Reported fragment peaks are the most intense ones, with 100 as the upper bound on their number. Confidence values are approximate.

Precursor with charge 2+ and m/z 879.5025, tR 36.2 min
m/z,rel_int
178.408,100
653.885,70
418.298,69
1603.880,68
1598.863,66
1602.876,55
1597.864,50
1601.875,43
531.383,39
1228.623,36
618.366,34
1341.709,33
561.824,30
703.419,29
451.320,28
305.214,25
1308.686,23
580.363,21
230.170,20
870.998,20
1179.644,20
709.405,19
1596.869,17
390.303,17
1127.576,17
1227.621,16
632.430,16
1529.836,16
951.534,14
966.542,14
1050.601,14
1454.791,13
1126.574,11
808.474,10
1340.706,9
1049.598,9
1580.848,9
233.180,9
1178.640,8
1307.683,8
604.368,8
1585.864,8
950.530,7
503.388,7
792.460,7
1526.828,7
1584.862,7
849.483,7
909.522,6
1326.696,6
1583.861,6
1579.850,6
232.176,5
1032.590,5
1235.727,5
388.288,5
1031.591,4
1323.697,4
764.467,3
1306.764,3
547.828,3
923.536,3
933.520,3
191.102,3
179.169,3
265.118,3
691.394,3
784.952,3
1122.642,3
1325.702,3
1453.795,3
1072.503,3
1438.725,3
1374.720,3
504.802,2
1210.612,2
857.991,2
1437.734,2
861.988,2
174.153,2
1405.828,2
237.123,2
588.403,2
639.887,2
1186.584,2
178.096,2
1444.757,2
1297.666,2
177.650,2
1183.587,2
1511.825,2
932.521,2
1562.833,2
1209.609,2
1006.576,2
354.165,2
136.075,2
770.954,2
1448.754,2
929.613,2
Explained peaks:
- 451.320: y1
- 580.363: y2
- 709.405: y3
- 808.474: y4
- 909.522: y5
- 966.542: y6
- 1126.574: y7
- 1227.621: y8
- 1340.706: y9
- 418.298: b1
- 531.383: b2
- 632.430: b3
- 792.460: b4
- 849.483: b5
- 950.530: b6
- 1049.598: b7
- 1178.640: b8
- 1307.683: b9
- 691.394: y3-H2O
- 1209.609: y8-H2O
- 932.521: b6-H2O
- 1031.591: b7-H2O
- 390.303: a1
- 503.388: a2
- 764.467: a4
- 305.214: cleaved tag
- 1032.590: b7-H2O 13C
- 1210.612: y8-H2O 13C
Proposed sequence: [TMTpro]-LITC[Carbamidomethyl]GTVEEK[TMTpro]
P(correct): 0.99
PTMs: a TMTpro tag on the N-terminus, carbamidomethylation on C4 and a TMTpro tag on K10
Formula: C64[13C]14H134N14[15N]4O24S
Calculated mass: 1756.9890 Da
Precursor error: +0.8 ppm
Explained intensity: 28%
Backbone bonds with an ion: 9 of 9
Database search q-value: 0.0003
From protein: DNA excision repair protein ERCC-6-like (ERCC6L, Q2NKX8)
Residues: 584-593
Precursor neutral mass: 1756.990 Da
Order not shown by the fragments: none

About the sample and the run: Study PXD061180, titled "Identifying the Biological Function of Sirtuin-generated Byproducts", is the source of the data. Derived from Homo sapiens. Experimental condition: strain: HCT116; material: cell lysate; extract: soluble fraction after 48-58 °C heat gradient; multiplexed treatments: water control, O-acetyl-ADP-ribose, ADP-ribose, nicotinamide, NAD, AMP (1 mM each). Proteolysis: trypsin. The measurements used Orbitrap Fusion Lumos as the mass spectrometer and HCD for fragmentation.